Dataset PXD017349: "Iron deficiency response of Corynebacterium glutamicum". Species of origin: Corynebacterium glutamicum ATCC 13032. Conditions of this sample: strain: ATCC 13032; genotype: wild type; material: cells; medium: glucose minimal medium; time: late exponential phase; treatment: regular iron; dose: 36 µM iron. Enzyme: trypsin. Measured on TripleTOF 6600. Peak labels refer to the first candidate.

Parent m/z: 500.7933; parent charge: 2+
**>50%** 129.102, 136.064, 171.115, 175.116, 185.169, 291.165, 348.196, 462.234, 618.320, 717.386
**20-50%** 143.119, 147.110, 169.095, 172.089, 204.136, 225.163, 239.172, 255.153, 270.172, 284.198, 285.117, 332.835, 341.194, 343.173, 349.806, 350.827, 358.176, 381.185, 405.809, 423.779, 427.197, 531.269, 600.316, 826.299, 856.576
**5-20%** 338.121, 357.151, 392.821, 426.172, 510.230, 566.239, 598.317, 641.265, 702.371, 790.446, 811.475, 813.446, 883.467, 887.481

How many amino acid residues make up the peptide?
11 residues in total.

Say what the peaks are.
y(1)-H2O = 129.102, a(2) = 143.119, y(1) = 147.110, b(2) = 171.115, y(2) = 204.136, b(3) = 284.198, y(3) = 291.165, y(5) = 462.234, y(7)-H2O = 600.316, y(7) = 618.320, y(8) = 717.386, y(9)-NH3 = 813.446, y(10) = 887.481

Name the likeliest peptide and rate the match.
IGLVGVNGSGK
Chance of being right: 0.99

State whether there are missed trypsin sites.
Zero.

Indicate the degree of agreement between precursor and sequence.
With a calculated m/z of 500.7929, the error comes to +0.8 ppm.

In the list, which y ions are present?
y1, y2, y3, y5, y7, y8 and y10.

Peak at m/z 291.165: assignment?
That peak, m/z 291.165, is y(3): the last 3 residues (SGK), charge 1+.